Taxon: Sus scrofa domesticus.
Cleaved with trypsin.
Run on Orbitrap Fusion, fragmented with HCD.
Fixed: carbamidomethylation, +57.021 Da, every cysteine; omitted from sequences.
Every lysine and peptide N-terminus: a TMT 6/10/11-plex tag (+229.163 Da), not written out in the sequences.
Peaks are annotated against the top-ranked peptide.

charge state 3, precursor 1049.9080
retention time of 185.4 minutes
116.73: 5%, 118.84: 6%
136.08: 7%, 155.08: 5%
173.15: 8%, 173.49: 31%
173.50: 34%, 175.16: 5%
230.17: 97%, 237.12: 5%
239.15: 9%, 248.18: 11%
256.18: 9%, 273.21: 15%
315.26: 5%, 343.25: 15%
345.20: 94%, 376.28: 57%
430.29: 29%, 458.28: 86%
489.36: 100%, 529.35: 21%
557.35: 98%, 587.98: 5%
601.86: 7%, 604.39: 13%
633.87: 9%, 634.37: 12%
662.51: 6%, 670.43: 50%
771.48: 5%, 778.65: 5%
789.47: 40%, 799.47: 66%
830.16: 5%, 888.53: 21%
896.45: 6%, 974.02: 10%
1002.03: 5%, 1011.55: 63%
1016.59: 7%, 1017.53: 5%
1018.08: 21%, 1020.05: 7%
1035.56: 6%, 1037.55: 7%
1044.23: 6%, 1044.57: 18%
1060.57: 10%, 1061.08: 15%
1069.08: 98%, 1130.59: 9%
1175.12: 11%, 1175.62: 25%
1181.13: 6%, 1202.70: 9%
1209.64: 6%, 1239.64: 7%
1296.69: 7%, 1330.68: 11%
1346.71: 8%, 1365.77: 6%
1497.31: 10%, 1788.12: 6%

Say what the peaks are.
376.28	y(1)+ +K
489.36	y(2)+ +L
604.39	y(3)+ +D
789.47	y(5)+ +GQ
888.53	y(6)+ +V
1016.59	y(7)+ +Q
1202.70	y(9)+ +SV
1365.77	y(10)+ +Y
1069.08	y(17)++
1175.12	y(19)++ +PD
1239.64	y(20)++ +E
345.20	b(1)+ +D
458.28	b(2)+ +L
557.35	b(3)+ +V
670.43	b(4)+ +I
799.47	b(5)+ +E
1011.55	b(7)+ +PD
633.87	b(9)++ +VR
1130.59	b(18)++
1060.57	y(17)-NH3++
430.29	a(2)+
529.35	a(3)+
771.48	a(5)+
1044.23	p-NH3+++
155.08	int PG
256.18	int VR
136.08	imm. Y
230.17	intact tag
634.37	b(9)++ iso1
1044.57	p-NH3+++ iso1
1061.08	y(17)-NH3++ iso1
1175.62	y(19)++ iso1

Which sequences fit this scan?
DLVIEPDVRPGFNTYSVQVGQDLK
Estimated confidence: very strong

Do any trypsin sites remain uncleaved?
The peptide contains none.

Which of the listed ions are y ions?
y1, y2, y3, y5, y6, y7, y9, y10, y17, y19 and y20.

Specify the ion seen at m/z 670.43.
Identity of m/z 670.43: b(4)+ - the first 4 residues (DLVI), charge 1+.